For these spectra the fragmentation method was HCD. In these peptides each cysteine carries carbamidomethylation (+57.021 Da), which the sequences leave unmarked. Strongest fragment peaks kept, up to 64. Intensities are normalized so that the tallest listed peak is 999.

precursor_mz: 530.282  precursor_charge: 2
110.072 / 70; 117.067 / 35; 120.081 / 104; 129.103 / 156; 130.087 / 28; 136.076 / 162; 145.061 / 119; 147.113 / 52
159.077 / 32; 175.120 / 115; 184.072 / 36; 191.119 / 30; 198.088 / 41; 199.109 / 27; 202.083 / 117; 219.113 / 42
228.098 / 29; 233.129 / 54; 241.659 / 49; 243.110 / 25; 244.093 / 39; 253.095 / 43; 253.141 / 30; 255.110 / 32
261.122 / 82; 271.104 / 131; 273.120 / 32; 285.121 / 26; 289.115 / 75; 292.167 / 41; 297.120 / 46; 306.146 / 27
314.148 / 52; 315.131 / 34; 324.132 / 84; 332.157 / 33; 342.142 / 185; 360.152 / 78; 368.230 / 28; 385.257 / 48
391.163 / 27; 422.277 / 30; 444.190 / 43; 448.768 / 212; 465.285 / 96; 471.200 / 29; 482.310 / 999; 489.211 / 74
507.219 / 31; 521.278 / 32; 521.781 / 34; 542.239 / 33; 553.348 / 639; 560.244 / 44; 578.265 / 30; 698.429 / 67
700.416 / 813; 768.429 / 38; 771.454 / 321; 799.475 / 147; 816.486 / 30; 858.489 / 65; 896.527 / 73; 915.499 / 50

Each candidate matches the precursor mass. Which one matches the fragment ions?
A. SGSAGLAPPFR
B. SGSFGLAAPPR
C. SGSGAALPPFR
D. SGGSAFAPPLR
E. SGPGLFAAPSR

Chosen: D (SGGSAFAPPLR). Matched b and y ions by option: 5 for A, 3 for B, 7 for C, 14 for D and 3 for E.

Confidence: 99%
Assignments:
* 482.310 = y4
* 700.416 = y6
* 553.348 = y5
* 771.454 = y7
* 342.142 = b5-H2O
* 271.104 = b4-H2O
* 145.061 = b2
* 202.083 = b3
* 175.120 = y1
* 120.081 = Imm-F
* 465.285 = y4-NH3
* 261.122 = a4
* 360.152 = b5
* 289.115 = b4
* 489.211 = b6-H2O
* 858.489 = y8
* 915.499 = y9
* 385.257 = y3
* 560.244 = b7-H2O
* 219.113 = internal-AF
* 184.072 = b3-H2O
* 117.067 = a2
* 521.781 = precursor-H2O^2 13C
* 332.157 = a5
* 159.077 = internal-SA
* 273.120 = internal-GGSA
* 521.278 = precursor-H2O^2
* 507.219 = b6
* 191.119 = internal-AF-CO
* 578.265 = b7
* 368.230 = y3-NH3
* 306.146 = internal-SAF